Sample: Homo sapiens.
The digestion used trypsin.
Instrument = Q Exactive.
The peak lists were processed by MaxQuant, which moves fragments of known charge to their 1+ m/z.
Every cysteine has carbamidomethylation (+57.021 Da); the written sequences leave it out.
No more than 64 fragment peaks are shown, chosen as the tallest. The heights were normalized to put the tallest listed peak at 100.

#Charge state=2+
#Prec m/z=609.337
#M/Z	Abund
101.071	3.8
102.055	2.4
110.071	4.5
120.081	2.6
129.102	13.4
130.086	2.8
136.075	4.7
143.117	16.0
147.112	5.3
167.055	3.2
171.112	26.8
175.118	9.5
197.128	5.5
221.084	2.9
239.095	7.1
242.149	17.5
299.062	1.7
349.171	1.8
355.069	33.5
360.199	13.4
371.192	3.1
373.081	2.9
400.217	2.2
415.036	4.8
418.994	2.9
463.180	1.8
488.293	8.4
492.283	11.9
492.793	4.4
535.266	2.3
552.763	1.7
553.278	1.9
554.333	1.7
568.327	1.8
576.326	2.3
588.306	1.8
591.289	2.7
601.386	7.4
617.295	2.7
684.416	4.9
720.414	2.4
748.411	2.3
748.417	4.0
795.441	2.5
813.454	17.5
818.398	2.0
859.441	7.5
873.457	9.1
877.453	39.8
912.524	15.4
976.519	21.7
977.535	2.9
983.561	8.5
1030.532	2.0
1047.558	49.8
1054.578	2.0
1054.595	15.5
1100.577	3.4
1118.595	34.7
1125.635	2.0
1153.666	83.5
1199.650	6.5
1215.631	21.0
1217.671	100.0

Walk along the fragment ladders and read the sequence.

Precursor: m/z 609.337; charge: 2+; neutral mass: 1216.659 Da.

For the y series, read from the C-terminus and start from water plus a proton (19.018):
y1 175.118: +156.100 = R
y3 360.199: +185.081 = possibly A + N, or G + Q (order not shown)
y4 488.293: +128.094 = K
y6 748.411: +260.118 = possibly L/I + M(+15.99), or P + Y (order not shown)
y7 877.453: +129.042 = E
y8 976.519: +99.066 = V
y9 1047.558: +71.039 = A
y10 1118.595: +71.037 = A
MH+ - last y ion: 99.07 = V

For the b series, read from the N-terminus and start from a proton (1.007):
b2 171.112: +170.105 = possibly A + V, or G + L/I (order not shown)
b3 242.149: +71.037 = A
b? 617.295: +375.146 = a stretch that the mass alone does not identify

b 617.295 plus y 748.411 differs from the neutral mass plus two protons by 147.03 = M(+15.99)
b 617.295 plus y 488.293 differs from the neutral mass plus two protons by 113.09 = L/I

Result: VAAVEM(ox)LK<185.081>R, incomplete where a mass is shown. Read L as L or I.

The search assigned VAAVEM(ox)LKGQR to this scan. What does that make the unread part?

GQ accounts for the 185.081 gap (calc. 185.080).
The whole peptide comes to 1216.660 Da, against 1216.659 measured.

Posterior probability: 0.99
Fragment assignments: 1217.671 (prec), 1047.558 (y9), 877.453 (y7), 1118.595 (y10), 171.112 (b2), 976.519 (y8), 813.454 (y7-CH4SO), 242.149 (b3), 143.117 (a2), 1054.595 (y10-CH4SO), 912.524 (y8-CH4SO), 360.199 (y3), 175.118 (y1), 983.561 (y9-CH4SO), 488.293 (y4), 859.441 (y7-H2O), 684.416 (y6-CH4SO), 101.071 (imm Q), 1100.577 (y10-H2O), 371.192 (AAVE internal), 617.295 (b6), 102.055 (imm E), 748.411 (y6), 1030.532 (y9-NH3)